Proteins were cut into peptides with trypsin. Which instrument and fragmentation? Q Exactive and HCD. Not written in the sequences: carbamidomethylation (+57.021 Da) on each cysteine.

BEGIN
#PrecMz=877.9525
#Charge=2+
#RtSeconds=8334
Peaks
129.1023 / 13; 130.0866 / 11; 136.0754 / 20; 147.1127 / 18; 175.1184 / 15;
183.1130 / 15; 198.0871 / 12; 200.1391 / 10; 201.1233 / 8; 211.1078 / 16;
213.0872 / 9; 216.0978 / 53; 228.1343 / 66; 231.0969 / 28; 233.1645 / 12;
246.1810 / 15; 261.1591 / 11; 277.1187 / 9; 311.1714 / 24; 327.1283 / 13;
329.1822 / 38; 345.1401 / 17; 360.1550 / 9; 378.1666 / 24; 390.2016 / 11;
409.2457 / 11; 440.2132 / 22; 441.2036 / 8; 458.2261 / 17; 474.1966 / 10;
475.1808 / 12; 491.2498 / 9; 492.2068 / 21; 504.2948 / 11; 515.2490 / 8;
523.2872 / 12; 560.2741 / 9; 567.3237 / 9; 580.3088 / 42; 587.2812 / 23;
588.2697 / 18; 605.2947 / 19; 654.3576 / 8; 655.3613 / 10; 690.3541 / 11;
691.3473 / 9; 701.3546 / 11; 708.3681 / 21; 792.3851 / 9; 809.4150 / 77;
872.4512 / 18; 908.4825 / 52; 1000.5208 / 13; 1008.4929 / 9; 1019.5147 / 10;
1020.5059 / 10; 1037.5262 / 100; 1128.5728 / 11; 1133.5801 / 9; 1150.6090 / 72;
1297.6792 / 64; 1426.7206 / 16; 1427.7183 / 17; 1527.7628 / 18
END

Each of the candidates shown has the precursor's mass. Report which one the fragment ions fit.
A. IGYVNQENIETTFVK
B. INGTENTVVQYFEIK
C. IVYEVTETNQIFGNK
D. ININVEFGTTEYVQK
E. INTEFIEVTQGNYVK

Candidate E.

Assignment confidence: 99%
Assigned peaks:
- y1-H2O, 129.1023
- y1-NH3, 130.0866
- imm(Y), 136.0754
- y1, 147.1127
- int VT-H2O, 183.1130
- int NT-H2O, 198.0871
- a2, 200.1391
- int VT, 201.1233
- b2-NH3, 211.1078
- int TE-H2O, 213.0872
- int NT, 216.0978
- b2, 228.1343
- int TE, 231.0969
- int FI-CO, 233.1645
- y2, 246.1810
- int FI, 261.1591
- int EF, 277.1187
- b3-H2O, 311.1714
- int NTE-H2O, 327.1283
- b3, 329.1822
- int NTE, 345.1401
- int TEF-H2O, 360.1550
- int TEF, 378.1666
- int EFI, 390.2016
- y3, 409.2457
- b4-H2O, 440.2132
- b4, 458.2261
- int TEFI, 491.2498
- int NTEF, 492.2068
- y4, 523.2872
- y5, 580.3088
- b5-H2O, 587.2812
- b5-NH3, 588.2697
- b5, 605.2947
- y6-NH3, 691.3473
- b6-NH3, 701.3546
- y6, 708.3681
- y7-NH3, 792.3851
- y7, 809.4150
- y8, 908.4825
- y9-H2O, 1019.5147
- y9-NH3, 1020.5059
- y9, 1037.5262
- y10-NH3, 1133.5801
- y10, 1150.6090
- y11, 1297.6792
- y12, 1426.7206
- y12 isotope, 1427.7183
- y13, 1527.7628